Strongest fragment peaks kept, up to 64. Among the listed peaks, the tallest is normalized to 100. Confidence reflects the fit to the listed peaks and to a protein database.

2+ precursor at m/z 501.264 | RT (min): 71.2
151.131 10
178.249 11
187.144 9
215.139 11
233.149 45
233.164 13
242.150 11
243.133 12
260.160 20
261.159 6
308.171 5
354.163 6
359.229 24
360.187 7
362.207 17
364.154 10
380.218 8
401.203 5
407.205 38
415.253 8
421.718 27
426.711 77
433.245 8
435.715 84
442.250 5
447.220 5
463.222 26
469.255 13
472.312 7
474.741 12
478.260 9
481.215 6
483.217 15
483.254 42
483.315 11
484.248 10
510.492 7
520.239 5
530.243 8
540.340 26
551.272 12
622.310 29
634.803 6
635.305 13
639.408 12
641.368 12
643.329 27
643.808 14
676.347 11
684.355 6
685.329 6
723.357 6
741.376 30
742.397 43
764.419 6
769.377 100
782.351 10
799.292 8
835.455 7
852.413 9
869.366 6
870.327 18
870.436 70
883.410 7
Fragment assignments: {"y2 +TL": 233.149, "y3 +F": 380.218, "b3 +GLH": 308.171, "b5 +GW": 551.272, "b6 +A": 622.310, "b7 +F": 769.377, "b8 2+ +T": 435.715, "y2-H2O": 215.139, "y3-H2O": 362.207, "y4-H2O": 433.245, "y6-H2O": 676.347, "y7-H2O 2+": 407.205, "b8-H2O": 852.413, "b8-H2O 2+": 426.711}
Shortlist:
1) GLHGWAFTL (confidence 99%)
Formula: C49H68N12O11
Share of listed intensity explained: 40%
Bonds covered: 5 of 8
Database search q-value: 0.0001
Source protein: Elongation factor 2 (EEF2, P13639)
Protein positions: 217-225
Organism: Homo sapiens
Stretches of unproven order: G1-H3, G4-W5
Looks chimeric with: ALSEELVQL (2+, m/z 501.28): y2 260.160, y3 359.229, b4 401.203, y4 472.312, b5 530.243, b6 643.329, b7 742.397

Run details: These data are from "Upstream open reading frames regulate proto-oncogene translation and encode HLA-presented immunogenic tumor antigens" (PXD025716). Source organism: Homo sapiens. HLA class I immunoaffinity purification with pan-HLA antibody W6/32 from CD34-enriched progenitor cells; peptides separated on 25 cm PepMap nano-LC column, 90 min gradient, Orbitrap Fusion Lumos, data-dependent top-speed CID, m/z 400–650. Conditions of this sample: material: CD34-enriched hematopoietic progenitor cells from mobilized blood; clinical group: benign (no hematological malignancy); extract: HLA class I peptides (W6/32 immunoaffinity); method: nano-LC-MS/MS, Orbitrap Fusion Lumos, CID, positive. No protease step here; the peptides were measured undigested. Peptides were fragmented with CID.